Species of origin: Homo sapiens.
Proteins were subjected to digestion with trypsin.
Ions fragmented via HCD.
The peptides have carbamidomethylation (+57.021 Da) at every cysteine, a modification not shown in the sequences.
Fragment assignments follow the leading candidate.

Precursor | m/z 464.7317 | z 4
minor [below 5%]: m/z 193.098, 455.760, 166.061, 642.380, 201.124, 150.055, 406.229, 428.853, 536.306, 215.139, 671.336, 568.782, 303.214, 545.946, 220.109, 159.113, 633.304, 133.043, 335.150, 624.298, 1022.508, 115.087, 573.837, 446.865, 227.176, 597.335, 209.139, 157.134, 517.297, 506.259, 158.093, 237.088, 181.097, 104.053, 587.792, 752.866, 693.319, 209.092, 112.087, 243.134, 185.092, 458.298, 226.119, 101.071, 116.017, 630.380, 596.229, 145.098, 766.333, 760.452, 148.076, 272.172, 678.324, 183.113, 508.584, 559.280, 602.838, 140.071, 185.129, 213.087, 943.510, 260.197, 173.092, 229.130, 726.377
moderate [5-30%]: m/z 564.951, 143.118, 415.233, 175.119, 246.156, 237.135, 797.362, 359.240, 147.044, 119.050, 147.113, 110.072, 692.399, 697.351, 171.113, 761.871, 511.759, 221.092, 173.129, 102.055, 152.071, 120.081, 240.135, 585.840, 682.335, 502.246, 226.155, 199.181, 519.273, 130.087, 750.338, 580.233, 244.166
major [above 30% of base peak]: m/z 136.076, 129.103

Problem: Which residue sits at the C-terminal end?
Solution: Arginine (R).

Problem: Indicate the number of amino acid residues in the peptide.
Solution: 15 residues.

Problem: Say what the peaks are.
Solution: 136.076 (imm. Y) | 564.951 (y14(3+)) | 143.118 (internal GL-CO) | 175.119 (y1) | 246.156 (y2) | 797.362 (y6) | 359.240 (y3) | 697.351 (y11(2+)) | 171.113 (internal GL) | 761.871 (y12(2+)) | 511.759 (y8(2+)) | 221.092 (b2) | 102.055 (imm. E) | 682.335 (y5) | 502.246 (y4-NH3) | 226.155 (internal PK) | 519.273 (y4) | 193.098 (a2) | 215.139 (internal LE-CO) | 568.782 (y9(2+)) | 545.946 (y13(3+)) | 633.304 (y10(2+)) | 133.043 (imm. C(cam)) | 624.298 (y10-H2O(2+)) | 1022.508 (y8) | 157.134 (internal IA-CO) | 158.093 (y1-NH3) | 587.792 (b10(2+)) | 752.866 (y12-H2O(2+)) | 112.087 (imm. R-NH3) | 243.134 (internal LE) | 185.129 (internal IA) | 229.130 (y2-NH3)

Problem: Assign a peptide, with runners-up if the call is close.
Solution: {"YGLEKENPKDYCIAR": 0.99}

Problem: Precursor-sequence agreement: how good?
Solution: Calc. m/z 464.7306, error +2.3 ppm.

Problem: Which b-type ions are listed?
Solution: b2 and b10.

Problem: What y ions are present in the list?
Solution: y1, y2, y3, y4, y5, y6, y8, y9, y10, y11, y12, y13 and y14.

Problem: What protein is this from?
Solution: Afadin (AFDN, P55196), residues 285 to 299.